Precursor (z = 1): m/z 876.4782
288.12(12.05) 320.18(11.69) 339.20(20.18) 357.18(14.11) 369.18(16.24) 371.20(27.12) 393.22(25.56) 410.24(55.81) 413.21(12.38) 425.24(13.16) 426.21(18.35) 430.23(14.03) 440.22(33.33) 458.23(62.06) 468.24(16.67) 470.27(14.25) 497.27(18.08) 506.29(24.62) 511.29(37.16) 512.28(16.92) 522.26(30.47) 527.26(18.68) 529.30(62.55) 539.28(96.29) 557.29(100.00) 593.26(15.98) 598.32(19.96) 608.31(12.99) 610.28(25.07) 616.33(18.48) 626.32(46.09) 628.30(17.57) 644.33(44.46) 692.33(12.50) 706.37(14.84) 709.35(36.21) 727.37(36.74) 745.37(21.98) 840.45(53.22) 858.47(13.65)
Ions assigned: 320.18 y3 +STL; 506.29 y5 +SV; 706.37 y7 +AE; 371.20 b4; 458.23 b5 +S; 557.29 b6 +V; 644.33 b7 +S; 745.37 b8 +T; 440.22 b5-H2O; 539.28 b6-H2O; 626.32 b7-H2O; 727.37 b8-H2O; 430.23 a5; 529.30 a6; 616.33 a7; 858.47 parent-H2O; 288.12 internal AES
Assignment: GLAESVSTL (confidence 0.98)
Modifications: none | Formula: C37H65N9O15 | Intensity explained: 55% | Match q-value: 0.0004 | Protein match: IST1 homolog (IST1, P53990) | Position in protein: 95-103 | Neutral mass: 875.471 Da | Residues the ladder does not order: G1-L2, A3-E4

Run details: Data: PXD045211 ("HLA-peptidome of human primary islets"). Origin (species): Homo sapiens. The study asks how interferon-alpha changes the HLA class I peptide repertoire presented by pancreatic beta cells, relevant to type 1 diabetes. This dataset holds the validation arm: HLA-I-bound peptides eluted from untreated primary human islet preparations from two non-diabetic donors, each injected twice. Sample conditions: material: pancreatic islets; clinical group: non-diabetic donor; treatment: none (untreated); extract: HLA class I-bound peptides (W6/32 immunoprecipitation). The peptides were measured without protease digestion. Spectra from timsTOF SCP.